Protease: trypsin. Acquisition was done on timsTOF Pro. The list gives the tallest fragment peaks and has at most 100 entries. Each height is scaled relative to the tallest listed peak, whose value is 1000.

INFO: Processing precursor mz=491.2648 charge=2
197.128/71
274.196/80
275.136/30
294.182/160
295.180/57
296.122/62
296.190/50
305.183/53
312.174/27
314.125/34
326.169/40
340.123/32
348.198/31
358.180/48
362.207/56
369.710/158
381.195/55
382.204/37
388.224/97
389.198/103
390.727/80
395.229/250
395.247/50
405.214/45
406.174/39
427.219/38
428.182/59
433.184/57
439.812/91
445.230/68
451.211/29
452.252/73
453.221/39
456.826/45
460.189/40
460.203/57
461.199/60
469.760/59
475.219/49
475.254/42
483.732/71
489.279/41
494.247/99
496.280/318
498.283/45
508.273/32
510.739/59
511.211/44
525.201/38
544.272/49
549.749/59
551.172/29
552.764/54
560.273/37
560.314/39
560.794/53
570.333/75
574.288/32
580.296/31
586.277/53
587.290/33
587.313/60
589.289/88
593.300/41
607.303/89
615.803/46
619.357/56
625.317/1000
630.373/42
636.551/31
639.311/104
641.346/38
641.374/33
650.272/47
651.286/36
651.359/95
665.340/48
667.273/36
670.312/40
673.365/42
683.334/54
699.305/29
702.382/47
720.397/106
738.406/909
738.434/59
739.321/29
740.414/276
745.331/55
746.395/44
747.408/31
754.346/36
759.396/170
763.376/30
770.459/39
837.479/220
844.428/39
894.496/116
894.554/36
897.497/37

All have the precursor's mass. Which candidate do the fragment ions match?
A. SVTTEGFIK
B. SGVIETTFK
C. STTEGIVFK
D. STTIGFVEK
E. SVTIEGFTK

Answer: B

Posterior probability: 99%
Interpreted peaks: 294.182 y2, 395.229 y3, 496.280 y4, 625.317 y5, 738.406 y6, 369.710 y6²⁺, 837.479 y7, 894.496 y8, 587.313 b6, 607.303 y5-H2O, 720.397 y6-H2O, 445.230 int(IETT)